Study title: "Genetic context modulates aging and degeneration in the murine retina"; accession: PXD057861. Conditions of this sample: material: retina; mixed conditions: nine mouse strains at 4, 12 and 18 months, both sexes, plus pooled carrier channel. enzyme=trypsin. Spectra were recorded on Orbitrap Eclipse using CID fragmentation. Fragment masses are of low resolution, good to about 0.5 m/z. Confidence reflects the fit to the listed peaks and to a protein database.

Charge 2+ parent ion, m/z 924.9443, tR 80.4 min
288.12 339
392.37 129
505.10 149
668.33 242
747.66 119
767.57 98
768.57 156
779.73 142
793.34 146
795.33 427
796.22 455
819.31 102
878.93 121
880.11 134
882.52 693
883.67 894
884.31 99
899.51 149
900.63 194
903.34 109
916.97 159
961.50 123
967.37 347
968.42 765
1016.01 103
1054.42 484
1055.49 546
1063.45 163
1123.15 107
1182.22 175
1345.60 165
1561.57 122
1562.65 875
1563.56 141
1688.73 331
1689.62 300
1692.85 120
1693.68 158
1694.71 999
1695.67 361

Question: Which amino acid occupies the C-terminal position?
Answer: It is arginine (R).

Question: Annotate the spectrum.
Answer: 288.12 -> y2, 795.33 -> y6, 967.37 -> y8, 392.37 -> b1, 505.10 -> b2, 668.33 -> b3, 767.57 -> b4, 882.52 -> b5, 1054.42 -> b7, 1561.57 -> b11

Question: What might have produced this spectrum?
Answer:
1. (tmtpro)-SLYVDGDC(cam)TMDIR (very strong, 99%)

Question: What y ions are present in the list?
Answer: y2, y6 and y8.